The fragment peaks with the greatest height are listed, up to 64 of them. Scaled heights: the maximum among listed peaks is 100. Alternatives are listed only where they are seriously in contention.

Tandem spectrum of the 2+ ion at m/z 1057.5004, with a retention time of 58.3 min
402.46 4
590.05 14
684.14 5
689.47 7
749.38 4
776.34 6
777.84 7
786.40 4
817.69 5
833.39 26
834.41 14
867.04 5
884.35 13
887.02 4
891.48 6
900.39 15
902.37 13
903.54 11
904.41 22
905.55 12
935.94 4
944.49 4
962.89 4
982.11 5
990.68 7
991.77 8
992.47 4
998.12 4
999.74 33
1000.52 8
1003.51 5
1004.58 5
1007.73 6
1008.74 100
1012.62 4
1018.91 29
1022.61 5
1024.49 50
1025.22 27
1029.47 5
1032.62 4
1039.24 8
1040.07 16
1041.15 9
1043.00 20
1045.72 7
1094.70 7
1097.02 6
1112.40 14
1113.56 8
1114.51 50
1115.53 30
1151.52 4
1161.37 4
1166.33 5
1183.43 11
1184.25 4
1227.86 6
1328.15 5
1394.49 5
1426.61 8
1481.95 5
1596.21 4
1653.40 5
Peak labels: {"y7": 689.47, "y8 +S": 776.34, "y9 +G": 833.39, "y10 +A": 904.41, "y12 +PI": 1114.51, "y14 +S(+79.97)L": 1394.49, "y18(2+)": 900.39, "y19(2+) +A": 935.94, "y16-98(2+)": 749.38, "y17-98(2+)": 777.84, "y19-98(2+)": 887.02, "b9-98": 902.37, "b11-98": 1112.40, "b12-98": 1183.43, "b15-98": 1426.61, "precursor-98(2+)": 1008.74, "y9+i": 834.41, "y10+i": 905.55, "b11-98+i": 1113.56, "y12+i": 1115.53, "b12-98+i": 1184.25}
Proposed peptides: {"GWAFGSNS(+79.97)LPIAGSVGMGVAR": 0.55, "GWAFGS(+79.97)NSLPIAGSVGMGVAR": 0.40}
Protein: Protein Smaug homolog 2 (Samd4b, Q80XS6); Location: 543-563; Taxon: Mus musculus; Measured neutral mass: 2112.986 Da

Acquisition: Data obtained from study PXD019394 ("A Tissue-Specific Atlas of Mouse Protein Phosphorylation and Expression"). Organism(s): Mus musculus. Recorded for this sample: run type: fraction series; material: testis; extract: phosphopeptides, SCX-IMAC enrichment; fraction: 4. For digestion, trypsin was used. Instrument: LTQ Orbitrap (fragmentation by CID). The fragment scans are low resolution (about ±0.5 m/z).